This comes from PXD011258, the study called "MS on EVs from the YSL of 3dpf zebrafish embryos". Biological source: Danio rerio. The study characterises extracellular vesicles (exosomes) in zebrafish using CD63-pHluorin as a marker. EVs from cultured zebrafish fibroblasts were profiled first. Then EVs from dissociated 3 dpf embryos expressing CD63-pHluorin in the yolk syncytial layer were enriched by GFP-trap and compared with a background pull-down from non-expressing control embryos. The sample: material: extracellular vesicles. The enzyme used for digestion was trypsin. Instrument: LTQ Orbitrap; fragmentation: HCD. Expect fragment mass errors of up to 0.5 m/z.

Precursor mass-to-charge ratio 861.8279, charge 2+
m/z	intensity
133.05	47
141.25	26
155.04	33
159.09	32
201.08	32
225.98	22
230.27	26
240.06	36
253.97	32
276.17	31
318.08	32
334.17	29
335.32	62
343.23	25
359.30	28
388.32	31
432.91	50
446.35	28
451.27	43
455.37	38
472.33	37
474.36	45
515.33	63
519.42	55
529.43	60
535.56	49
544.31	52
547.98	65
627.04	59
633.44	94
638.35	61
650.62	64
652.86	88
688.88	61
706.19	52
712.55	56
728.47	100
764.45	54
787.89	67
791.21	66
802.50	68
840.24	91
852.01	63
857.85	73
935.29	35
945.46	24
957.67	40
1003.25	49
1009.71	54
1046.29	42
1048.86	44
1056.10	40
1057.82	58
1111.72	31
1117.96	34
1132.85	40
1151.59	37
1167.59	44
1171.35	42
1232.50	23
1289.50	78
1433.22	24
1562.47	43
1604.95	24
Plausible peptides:
* C(+57.02)DSAGDNYGATC(+57.02)EFR [99%]
Molecular formula: C68H99N21O28S2
Species: Danio rerio
Neutral mass: 1721.641 Da
Annotation:
a_1+: 133.05
b_2+: 276.17
y_3+: 451.27
y_7+: 840.24
y_8+: 1003.25
y_10+: 1232.50
y_11+: 1289.50
y_14+: 1562.47